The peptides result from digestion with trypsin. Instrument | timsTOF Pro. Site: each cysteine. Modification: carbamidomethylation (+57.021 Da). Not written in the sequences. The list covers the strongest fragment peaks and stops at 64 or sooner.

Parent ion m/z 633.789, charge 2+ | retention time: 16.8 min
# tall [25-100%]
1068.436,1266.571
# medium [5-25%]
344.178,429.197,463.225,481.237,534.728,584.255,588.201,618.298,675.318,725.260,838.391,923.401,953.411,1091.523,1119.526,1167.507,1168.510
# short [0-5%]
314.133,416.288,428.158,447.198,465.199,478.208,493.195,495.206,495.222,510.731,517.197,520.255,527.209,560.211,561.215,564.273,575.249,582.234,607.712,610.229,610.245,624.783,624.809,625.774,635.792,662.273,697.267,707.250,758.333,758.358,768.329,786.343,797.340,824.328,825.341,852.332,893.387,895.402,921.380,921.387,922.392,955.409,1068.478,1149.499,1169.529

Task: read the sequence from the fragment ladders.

Precursor: m/z 633.789; charge: 2+; neutral mass: 1265.563 Da.

For the y series, read from the C-terminus and start from water plus a proton (19.018):
y 344.178: +325.160 = an open gap
y 481.237: +137.059 = H
y 618.298: +137.061 = H
y 675.318: +57.020 = G
y 838.391: +163.073 = Y
y 953.411: +115.020 = D
y 1068.436: +115.025 = D
y 1167.507: +99.071 = V
Remainder from the last y ion to MH+: 99.06 = V

b series | from N-terminus | start H+ (1.007):
b 429.197: +428.190 = an open gap
b 786.343: +357.146 = an open gap
b 923.401: +137.058 = H
b 1119.526: +196.125 = a mass that would fit P + V
Taking water and the last b ion from MH+ leaves 129.03 = E

From these steps alone: VVDDYGHH<196.125>E.

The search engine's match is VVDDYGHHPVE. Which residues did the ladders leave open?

The gap of 196.125 is PV, calculated 196.121.
Whole peptide: calculated 1265.568 Da, measured 1265.563.

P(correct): 99%
Fragment assignments:
y3 344.178
b4 429.197
y4-H2O 463.225
y4 481.237
internal-VDDY 493.195
b9 2+ 510.731
y9 2+ 534.728
y10-H2O 2+ 575.249
y10 2+ 584.255
y5 618.298
prec-H2O 2+ 624.783
y6 675.318
b7-H2O 768.329
b7 786.343
y7 838.391
a8 895.402
b8 923.401
y8 953.411
y9 1068.436
a10 1091.523
b10 1119.526
y10-H2O 1149.499
y10 1167.507
prec 1266.571